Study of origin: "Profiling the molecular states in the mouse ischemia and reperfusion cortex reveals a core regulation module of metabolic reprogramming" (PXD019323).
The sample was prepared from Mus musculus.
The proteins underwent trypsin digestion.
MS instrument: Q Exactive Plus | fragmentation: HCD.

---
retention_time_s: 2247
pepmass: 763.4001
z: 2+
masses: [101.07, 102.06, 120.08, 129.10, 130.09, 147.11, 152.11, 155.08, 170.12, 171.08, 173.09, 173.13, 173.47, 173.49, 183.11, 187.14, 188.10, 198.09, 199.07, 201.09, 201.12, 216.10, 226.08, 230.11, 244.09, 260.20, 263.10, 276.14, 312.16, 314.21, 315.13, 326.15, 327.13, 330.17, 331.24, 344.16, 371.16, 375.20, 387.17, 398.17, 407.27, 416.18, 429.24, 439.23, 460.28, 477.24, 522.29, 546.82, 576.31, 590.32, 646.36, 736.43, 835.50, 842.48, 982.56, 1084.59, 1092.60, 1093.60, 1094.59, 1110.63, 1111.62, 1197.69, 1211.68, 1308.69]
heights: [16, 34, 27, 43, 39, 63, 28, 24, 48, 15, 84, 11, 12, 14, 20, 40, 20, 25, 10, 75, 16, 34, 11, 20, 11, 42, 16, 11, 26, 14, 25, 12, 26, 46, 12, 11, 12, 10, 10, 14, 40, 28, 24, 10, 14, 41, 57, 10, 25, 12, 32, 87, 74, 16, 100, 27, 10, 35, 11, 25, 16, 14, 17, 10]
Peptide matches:
1. AENTQFVK[hydroxyisobutyryl]DFLK (confidence 90%)
Mods: hydroxyisobutyrylation on K8; Theoretical neutral mass: 1524.7824 Da; Precursor error: +2.1 ppm; Matched intensity: 73%; Source protein: Heme oxygenase 2 (Hmox2, O70252); Measured neutral mass: 1524.786 Da; Stretches of unproven order: A1-E2
Matched peaks:
| m/z | ion |
|---|---|
| 101.07 | imm(Q) |
| 102.06 | imm(E) |
| 120.08 | imm(F) |
| 129.10 | y1-H2O+ |
| 130.09 | y1-NH3+ |
| 147.11 | y1+ |
| 173.09 | a2+ |
| 188.10 | NT-CO internal |
| 198.09 | NT-H2O internal |
| 201.09 | b2+ |
| 216.10 | NT internal |
| 226.08 | EN-H2O internal |
| 230.11 | TQ internal |
| 244.09 | EN internal |
| 260.20 | y2+ |
| 263.10 | DF internal |
| 276.14 | QF internal |
| 314.21 | VK[hydroxyisobutyryl] internal |
| 315.13 | b3+ |
| 326.15 | NTQ-H2O internal |
| 330.17 | K[hydroxyisobutyryl]D internal |
| 344.16 | NTQ internal |
| 375.20 | QFV internal |
| 398.17 | b4-H2O+ |
| 407.27 | y3+ |
| 416.18 | b4+ |
| 429.24 | VK[hydroxyisobutyryl]D internal |
| 477.24 | K[hydroxyisobutyryl]DF internal |
| 522.29 | y4+ |
| 576.31 | FVK[hydroxyisobutyryl]D internal |
| 590.32 | K[hydroxyisobutyryl]DFL internal |
| 736.43 | y5+ |
| 835.50 | y6+ |
| 982.56 | y7+ |
| 1092.60 | y8-H2O+ |
| 1093.60 | y8-NH3+ |
| 1110.63 | y8+ |
| 1211.68 | y9+ |
| 1308.69 | y10-NH3+ |